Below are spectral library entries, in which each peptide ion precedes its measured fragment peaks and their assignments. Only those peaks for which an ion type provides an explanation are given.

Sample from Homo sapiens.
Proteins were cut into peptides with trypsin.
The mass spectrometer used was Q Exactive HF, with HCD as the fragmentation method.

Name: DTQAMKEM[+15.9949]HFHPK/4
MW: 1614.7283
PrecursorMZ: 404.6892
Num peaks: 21
120.08 16 imm. F
129.10 96 y1-H2O
130.09 17 y1-NH3
147.11 27 y1
189.09 46 a2
199.07 13 b2-H2O
217.08 13 b2
226.16 37 y2-H2O
230.11 10 internal-TQ
244.17 100 y2
285.13 12 internal-HF
333.18 8 y5^2+
381.22 9 y3
424.54 9 y10^3+
471.22 8 y7^2+
503.27 10 y8-CH4SO^2+
528.29 11 y4
535.27 17 y8^2+
600.79 12 y9^2+
636.31 12 y10^2+
665.35 9 y5
Probability: 98%